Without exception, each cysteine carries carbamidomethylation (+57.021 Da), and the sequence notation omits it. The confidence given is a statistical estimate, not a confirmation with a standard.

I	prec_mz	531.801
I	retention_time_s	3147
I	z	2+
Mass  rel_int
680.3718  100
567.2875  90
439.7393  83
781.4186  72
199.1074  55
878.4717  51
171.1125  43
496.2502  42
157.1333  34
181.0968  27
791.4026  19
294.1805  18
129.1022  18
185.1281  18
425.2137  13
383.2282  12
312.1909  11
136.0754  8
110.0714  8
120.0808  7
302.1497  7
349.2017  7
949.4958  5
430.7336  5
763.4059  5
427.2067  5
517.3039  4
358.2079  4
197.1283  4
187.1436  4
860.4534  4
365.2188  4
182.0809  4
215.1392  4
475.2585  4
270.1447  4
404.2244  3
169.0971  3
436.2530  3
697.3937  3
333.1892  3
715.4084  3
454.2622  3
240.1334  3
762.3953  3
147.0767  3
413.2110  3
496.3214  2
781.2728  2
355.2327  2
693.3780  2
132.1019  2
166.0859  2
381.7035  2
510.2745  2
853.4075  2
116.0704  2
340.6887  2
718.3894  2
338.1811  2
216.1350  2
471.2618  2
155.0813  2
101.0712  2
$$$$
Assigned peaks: 136.0754 -> imm. Y, 157.1333 -> a2, 169.0971 -> AP internal, 171.1125 -> PT-CO internal, 181.0968 -> PT-H2O internal, 182.0809 -> y1, 185.1281 -> b2, 187.1436 -> TL-CO internal, 197.1283 -> TL-H2O internal, 199.1074 -> PT internal, 215.1392 -> TL internal, 270.1447 -> APT internal, 294.1805 -> PTL-H2O internal, 312.1909 -> PTL internal, 338.1811 -> y2, 340.6887 -> y6 2+, 355.2327 -> a4, 365.2188 -> b4-H2O, 383.2282 -> b4, 425.2137 -> y3, 430.7336 -> y8-H2O 2+, 439.7393 -> y8 2+, 454.2622 -> PTLAA internal, 475.2585 -> y9 2+, 496.2502 -> y4, 567.2875 -> y5, 680.3718 -> y6, 763.4059 -> y7-H2O, 781.4186 -> y7, 860.4534 -> y8-H2O, 878.4717 -> y8
Sequence: LAPTLAASRY
Confidence in the match: 99%
Modified residues: none | Molecular formula: C48H79N13O14 | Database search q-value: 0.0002 | Measured neutral mass: 1061.587 Da

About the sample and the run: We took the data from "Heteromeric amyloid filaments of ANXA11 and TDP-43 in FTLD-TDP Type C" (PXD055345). organism=Homo sapiens. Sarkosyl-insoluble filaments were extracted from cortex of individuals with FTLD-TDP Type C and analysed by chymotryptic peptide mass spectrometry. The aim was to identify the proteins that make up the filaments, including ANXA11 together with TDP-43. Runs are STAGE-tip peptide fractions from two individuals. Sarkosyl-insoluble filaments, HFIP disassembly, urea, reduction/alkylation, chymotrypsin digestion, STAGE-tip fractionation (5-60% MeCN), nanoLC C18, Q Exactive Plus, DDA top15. Experimental condition: material: prefrontal cortex, sarkosyl-insoluble filament extract; clinical group: FTLD-TDP type C; extract: sarkosyl-insoluble, chymotrypsin digest; fraction: 4. Digest: chymotrypsin. For these measurements the instrument was Q Exactive Plus and fragmentation was done by HCD.